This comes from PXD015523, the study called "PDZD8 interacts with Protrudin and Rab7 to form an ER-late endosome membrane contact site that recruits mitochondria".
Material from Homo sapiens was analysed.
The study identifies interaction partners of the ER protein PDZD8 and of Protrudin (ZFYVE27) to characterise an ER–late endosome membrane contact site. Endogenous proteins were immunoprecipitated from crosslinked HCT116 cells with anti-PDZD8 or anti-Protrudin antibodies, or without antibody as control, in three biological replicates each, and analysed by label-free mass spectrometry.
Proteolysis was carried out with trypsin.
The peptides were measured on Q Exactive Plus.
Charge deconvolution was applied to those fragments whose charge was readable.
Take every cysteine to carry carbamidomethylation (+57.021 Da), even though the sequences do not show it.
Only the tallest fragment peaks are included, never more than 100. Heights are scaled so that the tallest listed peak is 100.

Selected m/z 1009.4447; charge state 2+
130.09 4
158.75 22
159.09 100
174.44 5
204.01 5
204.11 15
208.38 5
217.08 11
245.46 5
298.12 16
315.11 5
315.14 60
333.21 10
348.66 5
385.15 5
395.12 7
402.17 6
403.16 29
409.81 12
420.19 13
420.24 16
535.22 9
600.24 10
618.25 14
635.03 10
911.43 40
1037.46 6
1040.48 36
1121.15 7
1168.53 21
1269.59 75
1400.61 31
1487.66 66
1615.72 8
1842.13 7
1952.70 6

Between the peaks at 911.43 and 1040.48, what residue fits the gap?
Here the gap is 129.05, a match for glutamate (E) with its residue mass of 129.04.

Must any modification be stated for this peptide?
None to report.

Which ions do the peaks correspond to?
y3 333.21, y4 420.24, y8 911.43, y9 1040.48, y10 1168.53, y11 1269.59, y12 1400.61, y13 1487.66, y14 1615.72, b2 217.08, b3 403.16, b5 618.25, y1-NH3 130.09, b3-H2O 385.15, b5-H2O 600.24, int WQ 315.14, int WQS 402.17, imm(W) 159.09

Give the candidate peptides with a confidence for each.
SEWQSMTQESFQESSVK
Reliability: 0.99